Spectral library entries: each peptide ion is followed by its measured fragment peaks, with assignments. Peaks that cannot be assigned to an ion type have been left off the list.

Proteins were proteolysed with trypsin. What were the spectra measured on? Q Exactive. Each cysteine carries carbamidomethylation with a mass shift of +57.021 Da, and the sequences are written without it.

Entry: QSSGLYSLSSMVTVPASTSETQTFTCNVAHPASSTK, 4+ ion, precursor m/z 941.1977
133.0433 67 Imm-C(cam)
136.0755 62 Imm-Y
141.1024 89 int. PA-CO
169.0972 166 int. PA
173.1287 58 int. SL-CO
183.1128 105 int. SL-H2O
201.1236 72 int. SL
216.0981 83 b2
256.1293 93 int. PAS
335.1926 71 y3
357.1774 91 int. PAST
422.2251 111 y4
456.2094 125 b5-NH3
473.2373 77 b5
572.3031 67 y6-H2O
573.2513 62 int. PASTSE
590.3147 999 y6
636.3006 116 b6
705.3198 144 b7-H2O
723.3329 106 b7
727.3740 244 y7
798.4095 250 y8
818.4031 61 b8-H2O
836.4190 79 b8
897.4777 87 y9
905.4404 82 b9-H2O
906.4309 62 b9-NH3
974.4592 136 y18-H2O^2
992.4672 193 b10-H2O
1010.4820 97 b10
1011.5165 123 y10
1077.4987 69 y20^2
1113.0142 56 y21^2
1123.5089 79 b11-H2O
1141.5239 83 b11
1152.5315 174 y22-H2O^2
1161.5364 645 y22^2
1171.5583 105 y11
1272.6001 257 y12
1324.6274 78 b13-NH3
1419.6692 120 y13
1420.6711 128 y13+i
1520.7109 188 y14
1648.7688 88 y15
1749.8218 104 y16
Match probability: 99%

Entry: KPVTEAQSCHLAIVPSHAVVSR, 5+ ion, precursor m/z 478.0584
110.0714 777 Imm-H
173.1287 269 int. VT-CO
175.1188 200 y1
185.0923 160 int. PS
185.1281 222 int. LA
199.1441 281 int. VV
201.1237 152 int. VT
226.1550 202 b2
325.2236 173 b3
334.6953 518 y6^2
378.2119 221 y7^2
408.2612 324 b4-H2O
417.7325 131 y8-H2O^2
426.2703 162 b4
426.7376 999 y8^2
460.2881 463 y4
476.2740 254 y9^2
498.2142 149 int. SCHL
531.3254 692 y5
537.3049 127 b5-H2O
544.9598 197 y15^3
555.3139 701 b5
626.3533 247 b6
652.8253 140 b12-H2O^2
661.8310 205 b12^2
668.3858 208 y6
755.4210 257 y7
852.4688 896 y8
Match probability: 99%